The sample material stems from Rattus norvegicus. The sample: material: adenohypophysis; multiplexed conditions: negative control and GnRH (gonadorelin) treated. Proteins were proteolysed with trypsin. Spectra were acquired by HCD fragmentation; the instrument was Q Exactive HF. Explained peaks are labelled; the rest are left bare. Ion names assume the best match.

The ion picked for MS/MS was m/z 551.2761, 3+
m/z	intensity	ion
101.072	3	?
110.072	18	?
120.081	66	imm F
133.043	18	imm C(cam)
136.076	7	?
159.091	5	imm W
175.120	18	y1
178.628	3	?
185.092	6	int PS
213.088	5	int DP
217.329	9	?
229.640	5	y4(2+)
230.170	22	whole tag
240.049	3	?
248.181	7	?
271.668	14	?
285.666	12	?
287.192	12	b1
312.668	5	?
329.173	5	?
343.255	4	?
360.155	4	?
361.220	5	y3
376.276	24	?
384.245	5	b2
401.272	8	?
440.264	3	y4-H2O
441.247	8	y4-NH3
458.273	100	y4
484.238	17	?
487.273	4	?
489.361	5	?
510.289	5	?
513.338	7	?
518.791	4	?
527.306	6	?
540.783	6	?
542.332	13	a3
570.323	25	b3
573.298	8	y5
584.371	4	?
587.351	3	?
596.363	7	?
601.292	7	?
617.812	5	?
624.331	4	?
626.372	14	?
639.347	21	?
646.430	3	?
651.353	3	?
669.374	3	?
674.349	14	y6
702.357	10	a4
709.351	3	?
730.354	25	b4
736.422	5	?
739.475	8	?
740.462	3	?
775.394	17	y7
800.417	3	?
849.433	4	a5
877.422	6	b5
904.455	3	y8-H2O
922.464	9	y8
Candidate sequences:
1. (+229.16)-GPWC(+57.02)FTTDPSVR (99%)
Mods: a TMT 6/10/11-plex tag on the N-terminus and carbamidomethylation on C4
Monoisotopic mass: 1650.8027 Da
Matched intensity: 60%
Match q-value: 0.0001
Source protein: Plasminogen (Plg, Q01177)
Organism: Rattus norvegicus
Measured neutral mass: 1650.806 Da